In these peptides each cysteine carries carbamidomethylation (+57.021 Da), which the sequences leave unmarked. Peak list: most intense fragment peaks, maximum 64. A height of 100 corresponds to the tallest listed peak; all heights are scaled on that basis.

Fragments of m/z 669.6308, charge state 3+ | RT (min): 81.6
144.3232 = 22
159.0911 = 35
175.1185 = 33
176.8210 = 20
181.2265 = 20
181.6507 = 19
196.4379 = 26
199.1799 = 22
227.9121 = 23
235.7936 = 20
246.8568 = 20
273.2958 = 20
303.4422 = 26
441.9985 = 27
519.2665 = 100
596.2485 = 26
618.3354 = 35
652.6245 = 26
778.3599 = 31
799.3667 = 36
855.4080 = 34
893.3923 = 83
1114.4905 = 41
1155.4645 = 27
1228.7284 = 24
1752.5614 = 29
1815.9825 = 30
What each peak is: 175.1185 [y1+] | 519.2665 [y4+] | 618.3354 [y5+] | 778.3599 [y6+] | 893.3923 [y7+] | 799.3667 [b8+] | 1114.4905 [b10+] | 596.2485 [y9-NH3++] | 159.0911 [Imm-W]
Peptide: DGGQRPTSWEDCVSWAR
Chance of being right: 90%
PTMs: only the fixed ones
Intensity explained: 49%
Cleavages seen: 6 of 16
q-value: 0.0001
Protein's organism: Sparus aurata
Precursor neutral mass: 2005.871 Da
Stretches of unproven order: D1-S8, W9-E10, S14-A16

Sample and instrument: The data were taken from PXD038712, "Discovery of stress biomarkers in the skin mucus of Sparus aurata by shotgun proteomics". Sample origin: Sparus aurata. Conditions of this sample: material: skin mucus; treatment: hypoxia. Protease for the digest: trypsin. The mass spectrometer used for acquisition was Q Exactive.